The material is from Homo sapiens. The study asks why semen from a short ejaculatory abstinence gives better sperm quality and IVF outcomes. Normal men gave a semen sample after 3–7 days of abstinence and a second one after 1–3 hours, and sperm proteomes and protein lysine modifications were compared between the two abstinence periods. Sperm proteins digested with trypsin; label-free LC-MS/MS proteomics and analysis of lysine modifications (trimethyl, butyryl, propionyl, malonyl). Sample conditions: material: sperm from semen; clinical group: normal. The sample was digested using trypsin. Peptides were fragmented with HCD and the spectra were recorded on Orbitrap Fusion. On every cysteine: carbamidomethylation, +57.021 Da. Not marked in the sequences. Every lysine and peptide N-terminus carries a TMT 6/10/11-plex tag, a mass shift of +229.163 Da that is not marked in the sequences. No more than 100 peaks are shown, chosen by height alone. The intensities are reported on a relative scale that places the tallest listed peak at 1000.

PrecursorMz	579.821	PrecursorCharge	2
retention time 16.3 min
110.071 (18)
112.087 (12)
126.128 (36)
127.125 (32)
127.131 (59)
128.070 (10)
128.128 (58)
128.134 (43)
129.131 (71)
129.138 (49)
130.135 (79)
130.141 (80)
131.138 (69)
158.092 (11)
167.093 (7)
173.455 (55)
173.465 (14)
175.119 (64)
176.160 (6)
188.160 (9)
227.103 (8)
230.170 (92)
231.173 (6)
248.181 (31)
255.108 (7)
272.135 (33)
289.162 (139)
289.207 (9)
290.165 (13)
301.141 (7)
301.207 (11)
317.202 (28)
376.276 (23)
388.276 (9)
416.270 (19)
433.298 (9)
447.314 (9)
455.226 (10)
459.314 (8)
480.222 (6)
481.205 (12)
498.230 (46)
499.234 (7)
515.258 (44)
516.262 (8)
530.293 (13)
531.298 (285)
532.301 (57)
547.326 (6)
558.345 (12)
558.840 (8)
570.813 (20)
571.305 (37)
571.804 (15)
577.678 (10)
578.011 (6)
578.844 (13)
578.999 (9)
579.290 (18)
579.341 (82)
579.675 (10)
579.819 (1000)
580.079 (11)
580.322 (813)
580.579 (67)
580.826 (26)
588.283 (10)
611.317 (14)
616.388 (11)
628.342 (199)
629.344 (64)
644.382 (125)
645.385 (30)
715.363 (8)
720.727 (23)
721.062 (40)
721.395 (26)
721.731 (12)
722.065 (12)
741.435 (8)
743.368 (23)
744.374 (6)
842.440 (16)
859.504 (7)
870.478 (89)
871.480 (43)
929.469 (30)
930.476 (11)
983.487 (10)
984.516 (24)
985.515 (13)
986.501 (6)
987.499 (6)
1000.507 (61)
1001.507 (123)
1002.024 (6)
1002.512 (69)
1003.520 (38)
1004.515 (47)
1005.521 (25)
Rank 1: SVDIPENR
How sure: firm
Competing matches: none in contention
Formula: C46[13C]4H84N13[15N]O17 | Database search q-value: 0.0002 | Source protein: Isoamyl acetate-hydrolyzing esterase 1 homolog (IAH1, Q2TAA2) | Protein's organism: Homo sapiens | Order not fixed by the main ion series: none
Annotated peaks:
175.119	y1
289.162	y2
515.258	y4
628.342	y5
743.368	y6
842.440	y7
317.202	b1
416.270	b2
531.298	b3
644.382	b4
741.435	b5
870.478	b6
984.516	b7
158.092	y1-NH3
272.135	y2-NH3
498.230	y4-NH3
611.317	y5-NH3
289.207	a1
388.276	a2
616.388	a4
570.813	p-H2O 2+
571.305	p-NH3 2+
579.819	p 2+
227.103	internal PE
112.087	immonium R-NH3
230.170	cleaved tag
126.128	reporter
127.125	reporter
127.131	reporter
128.128	reporter
128.134	reporter
129.131	reporter
129.138	reporter
130.135	reporter
130.141	reporter
131.138	reporter
231.173	cleaved tag M+1
290.165	y2 M+1
499.234	y4-NH3 M+1
516.262	y4 M+1
532.301	b3 M+1
571.804	p-NH3 2+ M+1
580.322	p 2+ M+1
580.826	p 2+ M+2
629.344	y5 M+1
645.385	b4 M+1
744.374	y6 M+1
871.480	b6 M+1
985.515	b7 M+1